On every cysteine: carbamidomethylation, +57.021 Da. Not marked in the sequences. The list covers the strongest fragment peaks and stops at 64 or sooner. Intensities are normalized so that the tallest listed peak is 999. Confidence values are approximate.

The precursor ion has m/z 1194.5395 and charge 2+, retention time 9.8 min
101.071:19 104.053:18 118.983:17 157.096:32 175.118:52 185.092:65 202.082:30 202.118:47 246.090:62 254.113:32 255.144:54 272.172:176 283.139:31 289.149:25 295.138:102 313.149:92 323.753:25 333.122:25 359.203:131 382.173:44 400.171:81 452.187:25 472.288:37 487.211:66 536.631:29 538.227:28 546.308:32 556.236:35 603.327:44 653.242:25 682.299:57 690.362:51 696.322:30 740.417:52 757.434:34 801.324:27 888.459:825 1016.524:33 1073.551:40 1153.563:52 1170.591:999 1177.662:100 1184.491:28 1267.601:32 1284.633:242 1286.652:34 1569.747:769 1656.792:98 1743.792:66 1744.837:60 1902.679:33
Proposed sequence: MNSPSQSSPGMNPGQPTSMLSPR [confident, 99%]
Molecular formula: C96H158N30O35S3
Monoisotopic mass: 2387.0668 Da
Error: -1.0 ppm
Backbone bonds with an ion: 16 of 22
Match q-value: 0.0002
Measured neutral mass: 2387.064 Da
Order not shown by the fragments: M1-N2, P4-Q6, P9-M11, P16-T17
Fragment matches: 101.071 -> Imm-Q; 104.053 -> Imm-M; 157.096 -> SP-CO internal; 175.118 -> y1+; 185.092 -> SP internal; 202.082 -> NS internal; 246.090 -> b2+; 255.144 -> y2-NH3+; 272.172 -> y2+; 283.139 -> PGQ internal; 295.138 -> PSQ-H2O internal; 313.149 -> PSQ internal; 333.122 -> b3+; 359.203 -> y3+; 472.288 -> y4+; 487.211 -> PSQSS internal; 603.327 -> y5+; 690.362 -> y6+; 801.324 -> b8-H2O+; 888.459 -> y8+; 1016.524 -> y9+; 1073.551 -> y10+; 1153.563 -> y11-NH3+; 1170.591 -> y11+; 1267.601 -> y12-NH3+; 1284.633 -> y12+; 1569.747 -> y15+; 1656.792 -> y16+; 1743.792 -> y17+

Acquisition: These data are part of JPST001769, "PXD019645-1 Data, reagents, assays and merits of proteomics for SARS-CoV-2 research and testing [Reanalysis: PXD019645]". Peptides were produced with trypsin as the protease. These spectra were measured on Orbitrap Fusion Lumos.